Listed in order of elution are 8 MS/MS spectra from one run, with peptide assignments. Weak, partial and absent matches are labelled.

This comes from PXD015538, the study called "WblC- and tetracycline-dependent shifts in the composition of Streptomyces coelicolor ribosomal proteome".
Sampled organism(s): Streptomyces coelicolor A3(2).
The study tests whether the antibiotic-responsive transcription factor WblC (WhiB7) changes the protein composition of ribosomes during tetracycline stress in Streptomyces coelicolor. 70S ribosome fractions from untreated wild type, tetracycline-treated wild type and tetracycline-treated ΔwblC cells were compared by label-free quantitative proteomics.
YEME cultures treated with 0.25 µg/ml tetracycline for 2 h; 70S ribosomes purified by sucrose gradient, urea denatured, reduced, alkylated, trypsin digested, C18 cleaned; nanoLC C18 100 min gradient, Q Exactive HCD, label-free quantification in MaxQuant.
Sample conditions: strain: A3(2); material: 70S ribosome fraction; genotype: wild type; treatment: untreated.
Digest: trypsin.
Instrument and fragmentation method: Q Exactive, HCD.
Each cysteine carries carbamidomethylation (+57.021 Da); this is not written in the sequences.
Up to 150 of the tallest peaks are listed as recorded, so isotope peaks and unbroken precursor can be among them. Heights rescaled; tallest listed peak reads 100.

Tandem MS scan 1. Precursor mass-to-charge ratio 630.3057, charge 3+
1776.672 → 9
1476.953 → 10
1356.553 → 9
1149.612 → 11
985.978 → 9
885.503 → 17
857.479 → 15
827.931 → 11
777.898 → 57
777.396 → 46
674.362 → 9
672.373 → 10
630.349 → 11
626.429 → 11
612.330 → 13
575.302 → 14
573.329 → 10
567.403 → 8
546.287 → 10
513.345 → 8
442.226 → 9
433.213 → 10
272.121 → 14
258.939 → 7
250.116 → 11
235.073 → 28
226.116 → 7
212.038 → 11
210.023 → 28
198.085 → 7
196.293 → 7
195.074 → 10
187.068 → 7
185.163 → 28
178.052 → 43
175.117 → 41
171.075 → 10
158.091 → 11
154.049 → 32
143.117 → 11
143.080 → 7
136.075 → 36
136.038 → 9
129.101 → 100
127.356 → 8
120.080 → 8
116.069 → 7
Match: SM[Oxidation]TPGERQEPTIINGSR - 0.90
Modified residues: oxidation on M2; Monoisotopic mass: 1887.9109 Da; Precursor mass error: -8.3 ppm; Intensity explained: 31%; Bonds covered: 6 of 16; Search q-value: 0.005; Organism: Streptomyces coelicolor
What each peak is: 158.091: y(1)-NH3 | 171.075: b(2)-CH4SO | 175.117: y(1) | 235.073: b(2) | 272.121: b(3)-CH4SO | 433.213: y(4) | 546.287: y(5) | 777.396: y(14)++ | 777.898: y(14)++ 13C | 827.931: y(15)++ | 857.479: y(8)

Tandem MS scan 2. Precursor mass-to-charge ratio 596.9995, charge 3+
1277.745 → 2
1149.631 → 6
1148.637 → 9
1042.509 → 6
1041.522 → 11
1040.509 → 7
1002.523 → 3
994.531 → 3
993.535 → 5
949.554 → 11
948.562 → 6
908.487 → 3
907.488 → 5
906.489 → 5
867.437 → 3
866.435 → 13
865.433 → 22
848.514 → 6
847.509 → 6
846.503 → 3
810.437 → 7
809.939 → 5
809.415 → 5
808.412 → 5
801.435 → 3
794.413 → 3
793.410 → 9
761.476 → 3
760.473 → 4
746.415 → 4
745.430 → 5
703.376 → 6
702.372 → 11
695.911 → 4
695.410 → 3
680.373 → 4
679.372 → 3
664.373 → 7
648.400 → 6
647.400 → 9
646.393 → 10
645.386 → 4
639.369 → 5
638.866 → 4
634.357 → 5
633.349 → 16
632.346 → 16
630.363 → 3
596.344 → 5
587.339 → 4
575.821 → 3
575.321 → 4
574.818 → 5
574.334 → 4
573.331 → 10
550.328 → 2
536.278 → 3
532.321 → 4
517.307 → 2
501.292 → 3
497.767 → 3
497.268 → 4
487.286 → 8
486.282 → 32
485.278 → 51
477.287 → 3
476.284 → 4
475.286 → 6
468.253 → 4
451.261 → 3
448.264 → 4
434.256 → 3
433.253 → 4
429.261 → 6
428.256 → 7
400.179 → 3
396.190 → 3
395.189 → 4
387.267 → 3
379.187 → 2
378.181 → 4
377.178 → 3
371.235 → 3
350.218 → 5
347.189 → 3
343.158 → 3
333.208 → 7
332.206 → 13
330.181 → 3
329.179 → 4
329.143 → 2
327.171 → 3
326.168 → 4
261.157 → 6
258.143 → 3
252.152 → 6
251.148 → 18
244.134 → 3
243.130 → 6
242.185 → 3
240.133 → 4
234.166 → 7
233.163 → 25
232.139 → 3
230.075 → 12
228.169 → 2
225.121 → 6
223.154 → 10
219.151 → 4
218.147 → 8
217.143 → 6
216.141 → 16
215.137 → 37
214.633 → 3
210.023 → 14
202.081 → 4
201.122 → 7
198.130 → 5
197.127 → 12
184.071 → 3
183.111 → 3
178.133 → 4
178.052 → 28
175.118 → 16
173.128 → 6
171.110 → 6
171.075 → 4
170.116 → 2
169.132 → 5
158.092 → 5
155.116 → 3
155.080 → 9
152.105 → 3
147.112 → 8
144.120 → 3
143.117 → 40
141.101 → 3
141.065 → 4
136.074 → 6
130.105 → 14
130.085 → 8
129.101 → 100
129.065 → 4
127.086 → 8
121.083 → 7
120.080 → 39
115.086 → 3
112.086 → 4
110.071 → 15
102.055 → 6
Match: AVNDIKGGKIEFRVDK - 0.99
Modified residues: none; Monoisotopic mass: 1787.9894 Da; Precursor mass error: -7.1 ppm; Intensity explained: 29%; Bonds covered: 9 of 15; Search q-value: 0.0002; Organism: Streptomyces coelicolor
What each peak is: 102.055: imm E | 112.086: imm R-NH3 | 120.080: imm F | 121.083: imm F 13C | 129.101: y(1)-H2O | 130.085: y(1)-NH3 | 130.105: y(1)-H2O 13C | 143.117: a(2) | 144.120: a(2) 13C | 147.112: y(1) | 171.110: b(2) | 400.179: b(4) | 433.253: b(9)-H2O++ | 517.307: y(4) | 574.818: y(10)++ | 575.321: y(10)++ 13C | 575.821: y(10)++ 13C2 | 630.363: y(11)-NH3++ | 638.866: y(11)++ | 639.369: y(11)++ 13C | 664.373: y(5) | 680.373: b(7)-H2O | 695.410: y(12)++ | 695.911: y(12)++ 13C | 793.410: y(6) | 794.413: y(6) 13C | 801.435: y(14)-NH3++ | 809.939: y(14)++ | 810.437: y(14)++ 13C | 906.489: y(7) | 907.488: y(7) 13C | 908.487: y(7) 13C2 | 1148.637: y(10) | 1149.631: y(10) 13C

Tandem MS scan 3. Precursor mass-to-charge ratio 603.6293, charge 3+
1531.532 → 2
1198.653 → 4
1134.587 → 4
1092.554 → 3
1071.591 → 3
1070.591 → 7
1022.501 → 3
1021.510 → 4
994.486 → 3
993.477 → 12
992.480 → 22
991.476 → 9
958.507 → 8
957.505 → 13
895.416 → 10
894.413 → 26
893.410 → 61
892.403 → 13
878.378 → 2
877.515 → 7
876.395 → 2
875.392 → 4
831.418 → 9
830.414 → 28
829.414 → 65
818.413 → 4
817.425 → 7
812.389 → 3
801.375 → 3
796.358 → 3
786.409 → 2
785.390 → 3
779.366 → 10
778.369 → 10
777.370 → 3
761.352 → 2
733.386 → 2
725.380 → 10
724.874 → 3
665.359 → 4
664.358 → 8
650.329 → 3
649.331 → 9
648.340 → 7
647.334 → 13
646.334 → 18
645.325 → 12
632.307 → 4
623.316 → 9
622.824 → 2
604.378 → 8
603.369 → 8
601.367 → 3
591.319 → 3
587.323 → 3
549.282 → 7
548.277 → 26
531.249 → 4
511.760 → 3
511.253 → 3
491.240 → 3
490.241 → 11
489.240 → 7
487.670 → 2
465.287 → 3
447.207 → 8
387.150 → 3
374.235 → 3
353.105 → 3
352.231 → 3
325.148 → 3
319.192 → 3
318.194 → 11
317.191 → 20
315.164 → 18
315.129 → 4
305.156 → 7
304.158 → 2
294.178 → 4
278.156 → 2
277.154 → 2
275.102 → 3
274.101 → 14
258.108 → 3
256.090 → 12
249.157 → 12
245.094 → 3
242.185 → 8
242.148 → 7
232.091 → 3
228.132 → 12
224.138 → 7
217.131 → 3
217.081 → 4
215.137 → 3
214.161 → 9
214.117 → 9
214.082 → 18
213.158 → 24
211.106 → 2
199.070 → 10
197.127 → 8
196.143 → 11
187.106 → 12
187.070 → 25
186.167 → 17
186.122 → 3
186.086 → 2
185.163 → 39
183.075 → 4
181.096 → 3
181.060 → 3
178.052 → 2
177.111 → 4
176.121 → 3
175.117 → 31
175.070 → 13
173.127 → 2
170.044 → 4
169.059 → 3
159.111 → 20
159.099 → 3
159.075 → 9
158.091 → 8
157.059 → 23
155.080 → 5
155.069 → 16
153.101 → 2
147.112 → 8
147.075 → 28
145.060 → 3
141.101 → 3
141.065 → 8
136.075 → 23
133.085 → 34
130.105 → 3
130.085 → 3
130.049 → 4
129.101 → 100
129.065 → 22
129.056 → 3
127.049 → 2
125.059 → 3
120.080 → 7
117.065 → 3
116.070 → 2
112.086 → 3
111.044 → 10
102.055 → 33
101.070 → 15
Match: SSGESVQLKPM[Oxidation]TPFER - 0.99
Modified residues: oxidation on M11; Monoisotopic mass: 1807.8774 Da; Precursor mass error: -6.3 ppm; Intensity explained: 39%; Bonds covered: 11 of 15; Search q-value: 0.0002; Organism: Streptomyces coelicolor
What each peak is: 101.070: imm Q | 102.055: imm E | 112.086: imm R-NH3 | 120.080: imm F | 147.075: a(2) | 157.059: b(2)-H2O | 158.091: y(1)-NH3 | 175.070: b(2) | 175.117: y(1) | 176.121: y(1) 13C | 214.082: b(3)-H2O | 232.091: b(3) | 256.090: internal SGE-H2O | 274.101: internal SGE | 275.102: internal SGE 13C | 304.158: y(2) | 315.164: internal SVQ | 447.207: y(7)++ | 511.253: y(8)++ | 531.249: y(4)-NH3 | 548.277: y(4) | 549.282: y(4) 13C | 622.824: y(10)-H2O++ | 623.316: y(10)-NH3++ | 649.331: y(5) | 650.329: y(5) 13C | 724.874: y(12)++ | 796.358: y(6) | 829.414: y(7)-CH4SO | 830.414: y(7)-CH4SO 13C | 831.418: y(7)-CH4SO 13C2 | 875.392: y(7)-H2O | 876.395: y(7)-H2O 13C | 893.410: y(7) | 894.413: y(7) 13C | 895.416: y(7) 13C2 | 957.505: y(8)-CH4SO | 958.507: y(8)-CH4SO 13C | 1021.510: y(8) | 1070.591: y(9)-CH4SO | 1071.591: y(9)-CH4SO 13C | 1134.587: y(9) | 1198.653: y(10)-CH4SO

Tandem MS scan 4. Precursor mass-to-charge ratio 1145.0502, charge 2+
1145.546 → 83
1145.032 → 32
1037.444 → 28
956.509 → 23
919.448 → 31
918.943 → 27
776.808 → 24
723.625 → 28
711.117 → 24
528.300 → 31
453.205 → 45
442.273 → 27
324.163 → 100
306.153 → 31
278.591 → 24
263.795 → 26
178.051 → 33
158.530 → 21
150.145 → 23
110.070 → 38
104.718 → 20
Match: SVHEPMETGYKAVDAMTPIGR - 0.60; alternatively something unlisted - 0.40
What each peak is: 110.070: imm H | 306.153: b(3)-H2O | 324.163: b(3) | 442.273: y(4) | 453.205: b(4) | 918.943: y(17)++ | 919.448: y(17)++ 13C

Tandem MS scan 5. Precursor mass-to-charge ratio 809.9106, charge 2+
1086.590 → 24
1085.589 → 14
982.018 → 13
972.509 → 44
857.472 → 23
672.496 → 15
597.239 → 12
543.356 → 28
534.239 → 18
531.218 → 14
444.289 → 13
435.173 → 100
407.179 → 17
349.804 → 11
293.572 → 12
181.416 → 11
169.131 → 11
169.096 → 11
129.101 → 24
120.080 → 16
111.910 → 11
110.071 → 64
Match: [Gln->pyro-Glu]-QWHVIDAQDVVLGR - 0.90
Modified residues: cyclisation to pyroglutamate on the N-terminus; Monoisotopic mass: 1617.8263 Da; Precursor mass error: -12.2 ppm; Intensity explained: 63%; Bonds covered: 6 of 13; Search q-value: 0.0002; Organism: Streptomyces coelicolor
What each peak is: 110.071: imm H | 407.179: a(3) | 435.173: b(3) | 444.289: y(4) | 534.239: b(4) | 543.356: y(5) | 857.472: y(8) | 972.509: y(9) | 1085.589: y(10)

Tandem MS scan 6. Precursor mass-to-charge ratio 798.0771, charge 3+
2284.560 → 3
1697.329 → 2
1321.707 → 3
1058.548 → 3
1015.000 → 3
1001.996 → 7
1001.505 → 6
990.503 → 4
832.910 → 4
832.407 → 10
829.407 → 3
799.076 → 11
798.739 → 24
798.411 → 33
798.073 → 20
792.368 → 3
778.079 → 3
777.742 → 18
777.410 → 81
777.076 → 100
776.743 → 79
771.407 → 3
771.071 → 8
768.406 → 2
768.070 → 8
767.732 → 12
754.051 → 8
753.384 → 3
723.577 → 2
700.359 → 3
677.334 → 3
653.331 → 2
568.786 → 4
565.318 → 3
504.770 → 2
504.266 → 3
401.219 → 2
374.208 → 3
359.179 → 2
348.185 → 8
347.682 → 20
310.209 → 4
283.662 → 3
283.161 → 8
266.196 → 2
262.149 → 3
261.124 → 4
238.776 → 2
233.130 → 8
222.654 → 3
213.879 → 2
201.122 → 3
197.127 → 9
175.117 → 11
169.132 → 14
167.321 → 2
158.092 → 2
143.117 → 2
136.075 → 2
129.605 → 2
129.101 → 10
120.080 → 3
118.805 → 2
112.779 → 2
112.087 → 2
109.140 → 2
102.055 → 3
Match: M[Oxidation]LIAQRPSLTEEVVDEFRSR - 0.90
Modified residues: oxidation on M1; Monoisotopic mass: 2391.2216 Da; Precursor mass error: -5.1 ppm; Intensity explained: 79%; Bonds covered: 9 of 19; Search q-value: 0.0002; Organism: Streptomyces coelicolor
What each peak is: 102.055: imm E | 112.087: imm R-NH3 | 120.080: imm F | 158.092: y(1)-NH3 | 175.117: y(1) | 197.127: b(2)-CH4SO | 233.130: a(2) | 261.124: b(2) | 262.149: y(2) | 283.161: y(4)++ | 283.662: y(4)++ 13C | 310.209: b(3)-CH4SO | 347.682: y(5)++ | 348.185: y(5)++ 13C | 374.208: b(3) | 401.219: y(3)-NH3 | 504.266: y(8)++ | 504.770: y(8)++ 13C | 565.318: y(4) | 568.786: y(9)++ | 677.334: y(5)-NH3 | 776.743: precursor-CH4SO+++ | 777.076: precursor-CH4SO+++ 13C | 777.410: precursor-CH4SO+++ 13C2 | 777.742: precursor-CH4SO+++ 13C3 | 798.073: precursor+++ | 798.411: precursor+++ 13C | 798.739: precursor+++ 13C2 | 799.076: precursor+++ 13C3 | 832.407: y(14)++ | 832.910: y(14)++ 13C | 990.503: y(8)-NH3 | 1001.505: y(17)-NH3++ | 1321.707: b(12)-CH4SO

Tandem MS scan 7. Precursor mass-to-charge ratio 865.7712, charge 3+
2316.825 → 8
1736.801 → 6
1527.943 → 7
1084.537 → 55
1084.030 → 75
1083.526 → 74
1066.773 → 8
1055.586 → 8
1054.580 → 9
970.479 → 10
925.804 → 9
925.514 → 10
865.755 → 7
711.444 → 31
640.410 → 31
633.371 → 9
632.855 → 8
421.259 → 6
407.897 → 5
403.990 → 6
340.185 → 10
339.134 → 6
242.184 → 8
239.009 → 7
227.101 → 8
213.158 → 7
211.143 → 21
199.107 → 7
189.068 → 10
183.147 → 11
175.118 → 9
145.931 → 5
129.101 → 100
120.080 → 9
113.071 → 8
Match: GMLKPEYEEVELGTAEIREVFR - 0.60; alternatively something unlisted - 0.40
What each peak is: 120.080: imm F | 175.118: y(1) | 189.068: b(2) | 421.259: y(3) | 970.479: y(16)++ | 1083.526: y(18)++ | 1084.030: y(18)++ 13C | 1084.537: y(18)++ 13C2

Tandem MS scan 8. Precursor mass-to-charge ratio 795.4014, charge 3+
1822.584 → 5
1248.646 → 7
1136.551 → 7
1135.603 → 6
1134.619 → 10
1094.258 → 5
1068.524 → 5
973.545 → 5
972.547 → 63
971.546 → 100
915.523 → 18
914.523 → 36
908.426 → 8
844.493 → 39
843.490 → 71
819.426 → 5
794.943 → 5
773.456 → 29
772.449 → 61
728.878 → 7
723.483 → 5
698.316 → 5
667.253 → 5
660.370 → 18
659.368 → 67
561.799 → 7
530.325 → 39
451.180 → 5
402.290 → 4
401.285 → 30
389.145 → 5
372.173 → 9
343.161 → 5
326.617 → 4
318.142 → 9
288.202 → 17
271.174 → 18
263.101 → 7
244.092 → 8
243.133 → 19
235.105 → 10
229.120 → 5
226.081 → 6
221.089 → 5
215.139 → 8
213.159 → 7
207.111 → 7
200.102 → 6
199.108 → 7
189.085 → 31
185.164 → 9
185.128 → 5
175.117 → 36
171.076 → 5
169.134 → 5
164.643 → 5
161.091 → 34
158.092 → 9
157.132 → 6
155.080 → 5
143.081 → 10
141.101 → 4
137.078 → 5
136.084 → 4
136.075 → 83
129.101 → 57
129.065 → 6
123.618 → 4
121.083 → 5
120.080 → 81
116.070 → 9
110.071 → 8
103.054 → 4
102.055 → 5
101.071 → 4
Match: TSFDDTKLVENYGAALEEILR - 0.99
Modified residues: none; Monoisotopic mass: 2383.1907 Da; Precursor mass error: -3.5 ppm; Intensity explained: 86%; Bonds covered: 15 of 20; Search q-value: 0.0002; Organism: Streptomyces coelicolor
What each peak is: 101.071: internal GA-CO | 102.055: imm E | 120.080: imm F | 121.083: imm F 13C | 129.065: internal GA | 136.075: imm Y | 137.078: imm Y 13C | 143.081: internal AA | 157.132: internal AL-CO | 158.092: y(1)-NH3 | 161.091: a(2) | 171.076: b(2)-H2O | 175.117: y(1) | 185.128: internal AL | 185.164: internal LV-CO | 189.085: b(2) | 200.102: internal GAA | 207.111: internal SF-CO | 213.159: internal LV | 215.139: internal LE-CO | 221.089: internal YG | 226.081: internal EN-H2O | 235.105: internal SF | 243.133: internal LE | 244.092: internal EN | 263.101: internal FD | 271.174: y(2)-NH3 | 288.202: y(2) | 318.142: b(3)-H2O | 343.161: internal VEN | 372.173: internal LEE | 401.285: y(3) | 402.290: y(3) 13C | 451.180: b(4) | 530.325: y(4) | 659.368: y(5) | 660.370: y(5) 13C | 667.253: b(6) | 698.316: b(12)-H2O++ | 772.449: y(6) | 773.456: y(6) 13C | 843.490: y(7) | 844.493: y(7) 13C | 908.426: b(8) | 914.523: y(8) | 915.523: y(8) 13C | 971.546: y(9) | 972.547: y(9) 13C | 973.545: y(9) 13C2 | 1134.619: y(10) | 1136.551: b(10) | 1248.646: y(11)